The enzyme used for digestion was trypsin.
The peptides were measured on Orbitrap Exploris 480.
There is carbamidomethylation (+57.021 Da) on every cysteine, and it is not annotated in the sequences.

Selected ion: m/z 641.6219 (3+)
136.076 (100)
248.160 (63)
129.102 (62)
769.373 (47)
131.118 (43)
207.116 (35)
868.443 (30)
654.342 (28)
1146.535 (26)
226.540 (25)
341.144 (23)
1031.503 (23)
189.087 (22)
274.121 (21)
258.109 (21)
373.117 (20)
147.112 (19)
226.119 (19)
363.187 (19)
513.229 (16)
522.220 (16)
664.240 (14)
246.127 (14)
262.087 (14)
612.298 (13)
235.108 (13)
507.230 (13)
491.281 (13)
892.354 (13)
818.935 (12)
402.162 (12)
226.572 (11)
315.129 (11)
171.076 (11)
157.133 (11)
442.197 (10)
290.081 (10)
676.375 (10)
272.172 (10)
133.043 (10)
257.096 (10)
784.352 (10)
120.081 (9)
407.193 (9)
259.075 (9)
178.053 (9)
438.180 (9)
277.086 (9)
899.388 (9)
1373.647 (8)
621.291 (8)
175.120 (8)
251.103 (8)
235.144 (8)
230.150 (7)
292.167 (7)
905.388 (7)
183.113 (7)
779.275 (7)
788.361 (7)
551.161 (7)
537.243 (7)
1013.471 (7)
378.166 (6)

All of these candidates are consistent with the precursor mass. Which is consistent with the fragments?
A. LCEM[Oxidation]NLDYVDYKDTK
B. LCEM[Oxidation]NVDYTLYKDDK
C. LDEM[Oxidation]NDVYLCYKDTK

Chosen: A (LCEM[Oxidation]NLDYVDYKDTK). Series b and y, matched ions: 14 for A, 6 for B and 6 for C.

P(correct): 0.95
Identified fragments: {"147.112": "y1", "248.160": "y2", "363.187": "y3", "491.281": "y4", "654.342": "y5", "769.373": "y6", "868.443": "y7", "1031.503": "y8", "1146.535": "y9", "1373.647": "y11", "905.388": "y14++", "274.121": "b2", "664.240": "b5", "892.354": "b7", "129.102": "y1-H2O", "230.150": "y2-H2O", "246.127": "a2", "259.075": "internal EM[Oxidation]-H2O", "262.087": "internal M[Oxidation]N", "277.086": "internal EM[Oxidation]", "290.081": "internal CE", "292.167": "internal YK", "378.166": "internal DYV", "407.193": "internal DYK", "522.220": "internal DYKD", "551.161": "internal CEM[Oxidation]N", "133.043": "immonium C(cam)", "136.076": "immonium Y"}